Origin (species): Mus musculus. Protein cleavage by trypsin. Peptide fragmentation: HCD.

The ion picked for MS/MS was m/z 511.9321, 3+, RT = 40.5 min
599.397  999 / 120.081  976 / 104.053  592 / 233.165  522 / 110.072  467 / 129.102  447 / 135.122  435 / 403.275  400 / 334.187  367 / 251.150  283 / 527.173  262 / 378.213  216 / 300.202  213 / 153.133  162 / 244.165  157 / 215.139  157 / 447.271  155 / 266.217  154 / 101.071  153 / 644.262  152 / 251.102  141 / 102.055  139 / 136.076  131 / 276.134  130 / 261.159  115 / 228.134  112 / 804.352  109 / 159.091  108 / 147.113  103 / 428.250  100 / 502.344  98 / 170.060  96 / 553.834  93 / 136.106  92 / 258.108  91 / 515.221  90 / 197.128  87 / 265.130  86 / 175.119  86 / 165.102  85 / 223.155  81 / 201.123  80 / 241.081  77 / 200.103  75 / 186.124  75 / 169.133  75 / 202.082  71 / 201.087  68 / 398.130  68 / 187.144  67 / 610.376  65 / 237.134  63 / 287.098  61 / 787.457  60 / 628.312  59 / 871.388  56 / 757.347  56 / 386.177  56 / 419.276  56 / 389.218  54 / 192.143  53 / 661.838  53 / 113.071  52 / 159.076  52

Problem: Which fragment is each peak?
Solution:
101.071: immonium Q
102.055: immonium E
104.053: immonium M
110.072: immonium H
120.081: immonium F
135.122: y1-18
136.106: y1-17
153.133: y1
169.133: internal PV-28
197.128: internal PV
223.155: internal HL-28
233.165: a2
237.134: internal VH
251.150: internal HL
258.108: internal QE
261.159: b2
266.217: y2
276.134: internal FQ
287.098: internal DNG
300.202: y5^2
334.187: internal PVH
389.218: b3
403.275: y3
447.271: internal PVHL
502.344: y4
599.397: y5
628.312: y11-18^2
787.457: y7
804.352: b7

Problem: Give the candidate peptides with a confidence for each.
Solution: LFQEDNGMPVHLK(+6), 99%

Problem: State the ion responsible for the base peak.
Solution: The ion at m/z 599.397 is y5, corresponding to the last 5 residues (PVHLK), charge 1+.

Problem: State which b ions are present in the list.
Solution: b2, b3 and b7.

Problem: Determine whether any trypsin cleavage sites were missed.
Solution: No site was missed.